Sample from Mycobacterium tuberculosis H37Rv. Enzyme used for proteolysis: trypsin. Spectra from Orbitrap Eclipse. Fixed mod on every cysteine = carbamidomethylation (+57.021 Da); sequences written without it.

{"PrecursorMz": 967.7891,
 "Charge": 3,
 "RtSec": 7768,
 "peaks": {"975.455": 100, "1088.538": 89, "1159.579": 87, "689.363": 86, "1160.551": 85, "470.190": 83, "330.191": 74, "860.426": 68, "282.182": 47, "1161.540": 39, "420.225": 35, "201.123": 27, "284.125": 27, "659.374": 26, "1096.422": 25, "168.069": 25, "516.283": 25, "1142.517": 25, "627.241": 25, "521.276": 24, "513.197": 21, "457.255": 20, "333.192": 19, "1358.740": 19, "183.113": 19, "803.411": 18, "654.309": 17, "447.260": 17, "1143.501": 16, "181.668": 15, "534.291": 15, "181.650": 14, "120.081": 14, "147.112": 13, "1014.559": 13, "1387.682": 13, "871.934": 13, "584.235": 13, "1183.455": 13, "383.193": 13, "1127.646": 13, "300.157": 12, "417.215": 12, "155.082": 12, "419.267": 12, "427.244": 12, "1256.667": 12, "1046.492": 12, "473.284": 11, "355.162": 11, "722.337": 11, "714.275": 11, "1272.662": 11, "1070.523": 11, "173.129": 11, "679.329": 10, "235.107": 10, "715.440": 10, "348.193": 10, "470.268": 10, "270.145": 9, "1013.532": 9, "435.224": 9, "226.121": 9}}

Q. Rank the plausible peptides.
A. VTVFSPDGGADNPGEADLAIDGNPATSWK [99%]

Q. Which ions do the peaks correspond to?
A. 120.08 imm(F) | 147.11 y1+ | 155.08 internal PG | 173.13 a2+ | 183.11 b2-H2O+ | 201.12 b2+ | 235.11 internal FS | 270.15 internal PAT | 282.18 b3-H2O+ | 284.13 internal PGE | 300.16 internal ADL | 333.19 y2+ | 348.19 internal TVF | 355.16 internal PGEA | 419.27 a4+ | 420.23 y3+ | 435.22 internal TVFS | 447.26 b4+ | 470.19 internal PGEAD | 513.20 internal PDGGAD | 516.28 b5-H2O+ | 521.28 y4+ | 534.29 b5+ | 689.36 y6+ | 803.41 y7+ | 860.43 b9+ | 975.46 y9+ | 1046.49 b11+ | 1070.52 y10-H2O+ | 1088.54 y10+ | 1142.52 b12-H2O+ | 1143.50 b12-NH3+ | 1159.58 y11+ | 1272.66 y12+ | 1387.68 y13+

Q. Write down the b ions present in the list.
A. b2, b4, b5, b9 and b11.

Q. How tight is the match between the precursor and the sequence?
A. With a calculated m/z of 967.7894, the error comes to -0.3 ppm.